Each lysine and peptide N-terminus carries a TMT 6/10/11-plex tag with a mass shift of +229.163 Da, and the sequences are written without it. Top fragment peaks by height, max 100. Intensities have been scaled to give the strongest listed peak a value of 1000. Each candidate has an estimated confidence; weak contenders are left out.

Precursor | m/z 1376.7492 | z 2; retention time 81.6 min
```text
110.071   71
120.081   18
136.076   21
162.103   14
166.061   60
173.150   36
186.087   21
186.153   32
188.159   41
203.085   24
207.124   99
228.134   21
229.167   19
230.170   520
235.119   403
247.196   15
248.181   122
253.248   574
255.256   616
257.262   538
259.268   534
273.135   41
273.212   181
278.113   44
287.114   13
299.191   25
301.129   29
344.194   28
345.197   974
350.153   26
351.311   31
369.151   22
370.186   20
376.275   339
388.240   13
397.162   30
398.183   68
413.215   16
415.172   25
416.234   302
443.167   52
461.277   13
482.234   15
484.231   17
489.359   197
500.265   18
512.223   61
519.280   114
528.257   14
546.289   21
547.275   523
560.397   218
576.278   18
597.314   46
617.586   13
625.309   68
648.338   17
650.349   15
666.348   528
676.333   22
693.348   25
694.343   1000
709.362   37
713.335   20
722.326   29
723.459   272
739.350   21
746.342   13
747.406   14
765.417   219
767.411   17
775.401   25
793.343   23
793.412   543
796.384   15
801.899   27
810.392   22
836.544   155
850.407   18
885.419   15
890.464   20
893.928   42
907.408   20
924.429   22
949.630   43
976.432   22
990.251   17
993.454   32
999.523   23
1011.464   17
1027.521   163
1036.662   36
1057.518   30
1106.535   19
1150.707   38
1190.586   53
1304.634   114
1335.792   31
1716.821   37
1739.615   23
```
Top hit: N(deam)AMFVPHYNLNANSIIYALK, very strong
Elemental formula: C122[13C]8H200N28[15N]2O33S | Calculated mass: 2751.4824 Da | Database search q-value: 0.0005
Assigned peaks: 376.275 = y1+; 489.359 = y2+; 560.397 = y3+; 723.459 = y4+; 836.544 = y5+; 949.630 = y6+; 1036.662 = y7+; 1150.707 = y8+; 1335.792 = y10+; 345.197 = b1+; 416.234 = b2+; 547.275 = b3+; 694.343 = b4+; 793.412 = b5+; 890.464 = b6+; 1027.521 = b7+; 1190.586 = b8+; 1304.634 = b9+; 709.362 = b10++; 801.899 = b12++; 1716.821 = b13+; 676.333 = b4-H2O+; 775.401 = b5-H2O+; 850.407 = b13-NH3++; 893.928 = b14-NH3++; 388.240 = a2+; 519.280 = a3+; 666.348 = a4+; 765.417 = a5+; 999.523 = a7+; 186.087 = internal NA; 203.085 = internal AM; 207.124 = internal PH-CO; 228.134 = internal NL; 235.119 = internal PH; 273.135 = internal HY-CO; 278.113 = internal YN; 301.129 = internal HY; 344.194 = internal FVP; 350.153 = internal AMF; 398.183 = internal PHY; 413.215 = internal NLNA; 415.172 = internal HYN; 461.277 = internal IIYA; 512.223 = internal PHYN; 528.257 = internal HYNL; 625.309 = internal PHYNL; 739.350 = internal PHYNLN; 110.071 = imm(H); 120.081 = imm(F); 136.076 = imm(Y); 230.170 = cleaved tag

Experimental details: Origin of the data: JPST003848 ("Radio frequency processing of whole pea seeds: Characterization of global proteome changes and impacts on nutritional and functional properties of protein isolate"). Material from Lathyrus oleraceus subsp. oleraceus was analysed. Recorded for this sample: material: seed protein isolate. Enzyme: trypsin. The instrument used was Q Exactive.